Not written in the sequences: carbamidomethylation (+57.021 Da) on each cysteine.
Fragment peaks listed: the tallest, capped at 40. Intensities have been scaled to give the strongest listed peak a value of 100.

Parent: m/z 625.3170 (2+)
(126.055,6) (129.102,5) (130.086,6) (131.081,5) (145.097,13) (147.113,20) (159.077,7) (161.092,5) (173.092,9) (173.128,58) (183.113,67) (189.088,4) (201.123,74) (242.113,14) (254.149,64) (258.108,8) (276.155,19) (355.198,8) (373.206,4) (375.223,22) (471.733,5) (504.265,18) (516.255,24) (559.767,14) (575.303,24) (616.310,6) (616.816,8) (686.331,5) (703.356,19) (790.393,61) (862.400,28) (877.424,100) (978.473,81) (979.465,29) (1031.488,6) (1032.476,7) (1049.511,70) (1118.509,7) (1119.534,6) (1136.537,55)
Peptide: LSATSSQAEVEK - 99%
Modified residues: none | Explained intensity: 89% | Bonds covered: 11 of 11 | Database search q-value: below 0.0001 | Precursor neutral mass: 1248.619 Da | Stretches of unproven order: none
Identified fragments: 877.424 is y(8), 978.473 is y(9), 201.123 is b(2), 1049.511 is y(10), 183.113 is b(2)-H2O, 254.149 is b(3)-H2O, 790.393 is y(7), 173.128 is a(2), 1136.537 is y(11), 575.303 is y(5), 516.255 is y(10)-H2O²⁺, 375.223 is y(3), 147.113 is y(1), 276.155 is y(2), 703.356 is y(6), 504.265 is y(4), 559.767 is y(11)-H2O²⁺, 145.097 is internal AT-CO, 173.092 is internal AT, 616.816 is p-H2O²⁺ 13C, 355.198 is b(4)-H2O, 159.077 is internal SA, 1032.476 is y(10)-NH3, 130.086 is y(1)-NH3, 616.310 is p-H2O²⁺, 131.081 is internal SA-CO, 686.331 is y(6)-NH3, 161.092 is internal TS-CO, 129.102 is y(1)-H2O, 373.206 is b(4), 189.088 is internal TS

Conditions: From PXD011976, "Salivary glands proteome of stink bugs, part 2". The sample is from Nezara viridula. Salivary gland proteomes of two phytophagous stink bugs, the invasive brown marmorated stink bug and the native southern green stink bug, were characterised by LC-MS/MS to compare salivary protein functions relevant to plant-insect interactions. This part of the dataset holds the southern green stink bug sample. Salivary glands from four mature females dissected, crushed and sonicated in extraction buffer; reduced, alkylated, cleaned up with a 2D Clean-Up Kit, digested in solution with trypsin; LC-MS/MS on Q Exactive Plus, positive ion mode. Conditions of this sample: material: salivary glands; sex and stage: mature female; extract: soluble protein extract, trypsin digest. Peptides were generated by digestion with trypsin. What were the spectra measured on? Q Exactive Plus.